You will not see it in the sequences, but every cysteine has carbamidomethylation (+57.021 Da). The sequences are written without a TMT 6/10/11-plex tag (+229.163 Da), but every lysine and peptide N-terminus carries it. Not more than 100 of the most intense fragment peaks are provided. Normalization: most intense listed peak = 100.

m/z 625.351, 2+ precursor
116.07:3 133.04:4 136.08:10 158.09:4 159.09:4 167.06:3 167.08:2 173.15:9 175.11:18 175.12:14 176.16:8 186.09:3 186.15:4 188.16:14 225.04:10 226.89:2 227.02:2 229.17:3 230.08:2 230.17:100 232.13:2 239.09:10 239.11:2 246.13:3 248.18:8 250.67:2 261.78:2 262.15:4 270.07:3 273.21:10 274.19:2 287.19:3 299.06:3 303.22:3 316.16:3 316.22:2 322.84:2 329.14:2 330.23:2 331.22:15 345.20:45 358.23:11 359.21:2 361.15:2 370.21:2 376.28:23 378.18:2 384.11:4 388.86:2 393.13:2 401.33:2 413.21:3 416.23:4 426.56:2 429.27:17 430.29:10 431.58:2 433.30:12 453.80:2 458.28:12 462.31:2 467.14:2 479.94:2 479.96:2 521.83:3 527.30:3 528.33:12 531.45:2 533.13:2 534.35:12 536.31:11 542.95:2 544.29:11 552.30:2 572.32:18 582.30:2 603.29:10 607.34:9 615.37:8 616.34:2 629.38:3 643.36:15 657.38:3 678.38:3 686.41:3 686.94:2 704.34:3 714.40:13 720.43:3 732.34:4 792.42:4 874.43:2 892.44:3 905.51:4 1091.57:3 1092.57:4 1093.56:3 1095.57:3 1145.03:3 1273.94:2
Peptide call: DLNAACK
Posterior probability: 99%
PTMs: only the fixed ones | Chemical formula: C47[13C]8H94N12[15N]2O16S | Theoretical neutral mass: 1248.6902 Da | Backbone bonds with an ion: 6 of 6 | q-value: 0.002 | Observed mass: 1248.687 Da
Ions assigned: 133.04 is imm. C(cam), 230.17 is whole tag, 345.20 is b1, 370.21 is internal-LNAA, 376.28 is y1, 430.29 is a2, 458.28 is b2, 536.31 is y2, 572.32 is b3, 607.34 is y3, 615.37 is a4, 616.34 is precursor-H2O^2, 643.36 is b4, 678.38 is y4, 686.41 is a5, 714.40 is b5, 792.42 is y5, 874.43 is b6, 905.51 is y6

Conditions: Cleavage enzyme: trypsin. Precursors were fragmented using HCD; instrument: Q Exactive.